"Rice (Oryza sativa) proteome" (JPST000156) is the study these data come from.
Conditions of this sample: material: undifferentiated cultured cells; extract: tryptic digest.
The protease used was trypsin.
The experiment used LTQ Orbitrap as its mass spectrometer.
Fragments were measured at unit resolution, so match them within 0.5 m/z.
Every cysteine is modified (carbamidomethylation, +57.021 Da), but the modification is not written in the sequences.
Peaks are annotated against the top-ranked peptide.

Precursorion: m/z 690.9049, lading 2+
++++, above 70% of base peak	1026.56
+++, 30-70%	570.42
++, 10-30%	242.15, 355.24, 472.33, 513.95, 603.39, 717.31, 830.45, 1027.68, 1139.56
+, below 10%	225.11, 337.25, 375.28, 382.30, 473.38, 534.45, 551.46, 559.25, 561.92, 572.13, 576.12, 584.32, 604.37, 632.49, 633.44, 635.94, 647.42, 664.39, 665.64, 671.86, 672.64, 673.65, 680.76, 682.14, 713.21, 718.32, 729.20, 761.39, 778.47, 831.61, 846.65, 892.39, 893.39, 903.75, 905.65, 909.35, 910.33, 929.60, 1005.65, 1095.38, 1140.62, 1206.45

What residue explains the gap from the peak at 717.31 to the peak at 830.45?
They sit 113.14 apart, and that matches leucine or isoleucine (L/I) (residue mass 113.08).

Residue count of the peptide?
12 amino acid residues.

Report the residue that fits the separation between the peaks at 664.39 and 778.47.
Difference 114.08, in line with asparagine (N) (residue mass 114.04).

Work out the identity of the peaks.
y3 +SLR = 375.28; y4 +P = 472.33; y5 +M = 603.39; y6 +N = 717.31; y7 +I = 830.45; y9 +PV = 1026.56; y9++ = 513.95; y10 +L = 1139.56; y10++ = 570.42; b2 +LQ = 242.15; b3 +L = 355.24; b5 +PV = 551.46; b6 +I = 664.39; b7 +N = 778.47; b2-NH3 = 225.11; b7-NH3 = 761.39; b8-NH3 = 892.39; y4 iso1 = 473.38; y5 iso1 = 604.37; y6 iso1 = 718.32; y7 iso1 = 831.61; b8-NH3 iso1 = 893.39; y9 iso1 = 1027.68; y10 iso1 = 1140.62

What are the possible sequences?
LQLPVINMPSLR (0.99)

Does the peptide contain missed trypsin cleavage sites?
No, none.

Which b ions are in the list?
b2, b3, b5, b6 and b7.

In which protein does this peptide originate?
Uncharacterized protein (OsJ_12867, B9F6D0), residues 575 to 586; the same sequence is also encoded elsewhere (other genes: 2).